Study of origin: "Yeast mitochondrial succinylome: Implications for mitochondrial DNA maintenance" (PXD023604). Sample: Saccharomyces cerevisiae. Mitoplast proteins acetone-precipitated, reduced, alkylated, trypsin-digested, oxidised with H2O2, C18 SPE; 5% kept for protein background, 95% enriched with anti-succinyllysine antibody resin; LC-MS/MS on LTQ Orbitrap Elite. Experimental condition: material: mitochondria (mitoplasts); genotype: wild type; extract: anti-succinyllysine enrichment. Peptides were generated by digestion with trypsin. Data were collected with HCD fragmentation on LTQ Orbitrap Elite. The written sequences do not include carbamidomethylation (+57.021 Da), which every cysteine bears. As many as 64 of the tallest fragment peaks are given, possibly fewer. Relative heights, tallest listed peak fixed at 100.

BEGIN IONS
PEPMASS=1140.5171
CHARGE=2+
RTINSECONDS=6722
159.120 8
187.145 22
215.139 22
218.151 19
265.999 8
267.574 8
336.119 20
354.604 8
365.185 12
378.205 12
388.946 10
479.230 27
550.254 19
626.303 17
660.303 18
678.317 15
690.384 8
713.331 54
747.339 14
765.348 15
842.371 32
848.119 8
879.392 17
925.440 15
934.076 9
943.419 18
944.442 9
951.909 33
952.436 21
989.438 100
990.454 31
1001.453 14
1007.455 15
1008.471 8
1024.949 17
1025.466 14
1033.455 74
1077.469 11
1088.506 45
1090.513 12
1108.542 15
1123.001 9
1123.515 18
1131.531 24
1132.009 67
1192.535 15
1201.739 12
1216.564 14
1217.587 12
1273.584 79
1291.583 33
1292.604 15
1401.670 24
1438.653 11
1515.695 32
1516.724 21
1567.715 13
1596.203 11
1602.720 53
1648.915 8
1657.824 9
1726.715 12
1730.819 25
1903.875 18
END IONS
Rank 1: TLYGDGASNQGQVFESFNM[Oxidation]AK
Confidence in the match: confident
Monoisotopic mass: 2279.0165 Da; Error: +1.4 ppm; Share of listed intensity explained: 74%; Cleavages seen: 16 of 20; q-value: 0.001; Protein match: Pyruvate dehydrogenase E1 component subunit alpha, mitochondrial (PDA1, P16387); Protein positions: 212-232; Species: Saccharomyces cerevisiae; Observed mass: 2279.020 Da; Order not shown by the fragments: T1-L2, G4-D5, G6-A7, A20-K21
Fragment assignments: y2 at 218.151 | y3 at 365.185 | y4 at 479.230 | y5 at 626.303 | y6 at 713.331 | y7 at 842.371 | y8 at 989.438 | y9 at 1088.506 | y10 at 1216.564 | y11 at 1273.584 | y12 at 1401.670 | y13 at 1515.695 | y14 at 1602.720 | y18 2+ at 951.909 | y19 2+ at 1033.455 | b2 at 215.139 | b3 at 378.205 | b5 at 550.254 | b7 at 678.317 | b8 at 765.348 | b9 at 879.392 | b10 at 1007.455 | b12 at 1192.535 | b13 at 1291.583 | b14 at 1438.653 | b15 at 1567.715 | y8-CH4SO at 925.440 | y18-NH3 2+ at 943.419 | y19-CH4SO 2+ at 1001.453 | y19-NH3 2+ at 1024.949 | b7-H2O at 660.303 | b8-H2O at 747.339 | a2 at 187.145 | prec-H2O 2+ at 1131.531 | prec-NH3 2+ at 1132.009 | internal YGD at 336.119